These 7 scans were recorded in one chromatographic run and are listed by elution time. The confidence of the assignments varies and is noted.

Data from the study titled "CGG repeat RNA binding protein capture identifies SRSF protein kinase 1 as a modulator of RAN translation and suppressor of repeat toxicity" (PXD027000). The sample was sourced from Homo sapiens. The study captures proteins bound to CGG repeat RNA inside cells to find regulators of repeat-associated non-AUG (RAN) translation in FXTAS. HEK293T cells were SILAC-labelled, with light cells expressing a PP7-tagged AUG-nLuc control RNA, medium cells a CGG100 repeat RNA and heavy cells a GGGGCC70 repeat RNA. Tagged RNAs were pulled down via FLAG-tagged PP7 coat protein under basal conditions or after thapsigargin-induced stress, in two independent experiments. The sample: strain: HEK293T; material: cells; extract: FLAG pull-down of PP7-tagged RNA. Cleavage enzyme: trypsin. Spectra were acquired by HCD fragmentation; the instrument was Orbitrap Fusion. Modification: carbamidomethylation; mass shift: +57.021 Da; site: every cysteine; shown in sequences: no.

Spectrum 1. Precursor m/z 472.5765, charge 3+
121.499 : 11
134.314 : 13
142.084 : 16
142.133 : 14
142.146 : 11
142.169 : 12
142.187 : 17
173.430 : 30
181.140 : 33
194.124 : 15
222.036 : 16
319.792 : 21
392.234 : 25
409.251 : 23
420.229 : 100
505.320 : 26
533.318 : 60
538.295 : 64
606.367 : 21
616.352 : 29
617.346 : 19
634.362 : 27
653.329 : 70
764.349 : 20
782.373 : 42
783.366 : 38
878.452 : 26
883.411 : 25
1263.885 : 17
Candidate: R[Label:13C(6)]AGELTEDEVER[Label:13C(6)] [very high]
PTMs: a heavy SILAC label on R1 and a heavy SILAC label on R12; Bond coverage: 7 of 11; From protein: Small ribosomal subunit protein uS13 (RPS18, P62269)
Marked peaks: 181.140 y1+ | 392.234 a4+ | 409.251 y3+ | 420.229 b4+ | 505.320 a5+ | 533.318 b5+ | 538.295 y4+ | 606.367 a6+ | 616.352 b6-H2O+ | 617.346 b6-NH3+ | 634.362 b6+ | 653.329 y5+ | 764.349 y6-H2O+ | 782.373 y6+ | 883.411 y7+

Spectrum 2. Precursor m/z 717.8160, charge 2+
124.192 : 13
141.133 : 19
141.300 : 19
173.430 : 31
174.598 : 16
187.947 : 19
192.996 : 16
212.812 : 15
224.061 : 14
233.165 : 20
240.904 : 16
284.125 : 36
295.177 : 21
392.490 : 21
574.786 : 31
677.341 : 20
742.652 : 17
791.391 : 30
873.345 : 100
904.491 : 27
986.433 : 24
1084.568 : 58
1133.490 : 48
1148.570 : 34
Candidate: DSVFLSCSEDNR[Label:13C(6)] [high]
PTMs: a heavy SILAC label on R12; Bond coverage: 4 of 11; From protein: Methylosome protein WDR77 (WDR77, Q9BQA1)
Marked peaks: 284.125 b3-H2O+ | 295.177 y2+ | 873.345 y7+ | 986.433 y8+ | 1133.490 y9+

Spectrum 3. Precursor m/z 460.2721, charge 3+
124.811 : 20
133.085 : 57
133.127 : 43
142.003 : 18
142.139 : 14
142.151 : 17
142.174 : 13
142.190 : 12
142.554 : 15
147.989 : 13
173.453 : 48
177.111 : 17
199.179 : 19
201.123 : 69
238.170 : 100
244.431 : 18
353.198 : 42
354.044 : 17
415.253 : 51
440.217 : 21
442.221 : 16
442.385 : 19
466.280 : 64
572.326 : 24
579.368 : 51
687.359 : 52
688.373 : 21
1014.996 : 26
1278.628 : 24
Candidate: DIK[Label:2H(4)]PDNLLLDSK[Label:2H(4)] [high]
PTMs: a SILAC label on K3 and a SILAC label on K12; Bond coverage: 5 of 11; From protein: Serine/threonine-protein kinase 38 (STK38, Q15208)
Marked peaks: 133.127 y1-H2O+ | 201.123 a2+ | 238.170 y2+ | 353.198 y3+ | 440.217 internal PDNL | 466.280 y4+ | 579.368 y5+ | 687.359 b6+

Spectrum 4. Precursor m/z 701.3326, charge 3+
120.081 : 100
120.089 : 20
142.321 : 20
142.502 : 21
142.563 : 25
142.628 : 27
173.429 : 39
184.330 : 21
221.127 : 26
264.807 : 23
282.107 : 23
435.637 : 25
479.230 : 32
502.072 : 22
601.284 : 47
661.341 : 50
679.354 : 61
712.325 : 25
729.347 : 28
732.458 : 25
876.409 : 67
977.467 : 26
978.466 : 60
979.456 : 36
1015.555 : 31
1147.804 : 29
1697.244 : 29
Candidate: NLNHSLPSDFTFQNMNSK[Label:13C(6)15N(2)] [high]
PTMs: a heavy SILAC label on K18; Bond coverage: 7 of 17; From protein: Serine/threonine-protein kinase 38 (STK38, Q15208)
Marked peaks: 120.081 Imm-F | 479.230 b4+ | 601.284 y5+ | 661.341 b6-H2O+ | 679.354 b6+ | 712.325 y12++ | 729.347 y6+ | 876.409 y7+ | 977.467 y8+ | 978.466 b9+

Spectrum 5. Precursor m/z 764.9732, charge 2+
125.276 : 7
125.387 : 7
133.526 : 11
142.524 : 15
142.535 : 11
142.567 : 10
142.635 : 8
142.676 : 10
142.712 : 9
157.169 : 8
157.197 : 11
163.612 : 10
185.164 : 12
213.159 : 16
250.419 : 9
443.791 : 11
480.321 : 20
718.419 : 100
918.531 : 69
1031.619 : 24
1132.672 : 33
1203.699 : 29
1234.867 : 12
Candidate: VLLATLSIPITPER[Label:13C(6)] [high]
PTMs: a heavy SILAC label on R14; Bond coverage: 6 of 13; From protein: Eukaryotic translation initiation factor 3 subunit A (EIF3A, Q14152)
Marked peaks: 185.164 a2+ | 213.159 b2+ | 480.321 b5-H2O+ | 718.419 y6+ | 918.531 y8+ | 1031.619 y9+ | 1132.672 y10+ | 1203.699 y11+

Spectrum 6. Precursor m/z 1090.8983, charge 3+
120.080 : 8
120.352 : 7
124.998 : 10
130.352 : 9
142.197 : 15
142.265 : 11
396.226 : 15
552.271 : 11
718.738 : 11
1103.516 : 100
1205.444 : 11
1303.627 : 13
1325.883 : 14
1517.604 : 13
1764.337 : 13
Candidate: MK[Label:2H(4)]EIAEAYLGYPVTNAVITVPAYFNDSQR[Label:13C(6)] [low]
Marked peaks: 120.080 Imm-F | 396.226 y3+ | 552.271 y9++ | 1103.516 y9+ | 1303.627 y11+

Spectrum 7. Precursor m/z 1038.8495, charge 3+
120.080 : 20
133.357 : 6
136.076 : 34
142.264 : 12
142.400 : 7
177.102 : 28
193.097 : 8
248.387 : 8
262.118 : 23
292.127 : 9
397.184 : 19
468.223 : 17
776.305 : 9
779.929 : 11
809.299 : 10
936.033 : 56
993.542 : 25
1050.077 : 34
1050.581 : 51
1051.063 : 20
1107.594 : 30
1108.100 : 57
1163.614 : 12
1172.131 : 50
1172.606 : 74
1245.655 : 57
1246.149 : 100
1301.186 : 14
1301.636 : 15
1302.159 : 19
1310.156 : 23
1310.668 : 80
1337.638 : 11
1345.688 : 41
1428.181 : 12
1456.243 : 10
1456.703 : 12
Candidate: GFGYAEFEDLDSLLSALSLNEESLGNR[Label:13C(6)]R[Label:13C(6)] [high]
PTMs: a heavy SILAC label on R27 and a heavy SILAC label on R28; Bond coverage: 9 of 27; From protein: Eukaryotic translation initiation factor 4B (EIF4B, P23588)
Marked peaks: 120.080 Imm-F | 136.076 Imm-Y | 177.102 a2+ | 262.118 b3+ | 292.127 internal GYA | 936.033 y17++ | 993.542 y18++ | 1050.077 y19++ | 1050.581 y19++ iso1 | 1107.594 y20++ | 1108.100 y20++ iso1 | 1163.614 y21-NH3++ | 1172.131 y21++ | 1245.655 y22++ | 1246.149 y22++ iso1 | 1301.186 y23-H2O++ | 1301.636 y23-NH3++ | 1310.156 y23++ | 1345.688 y24++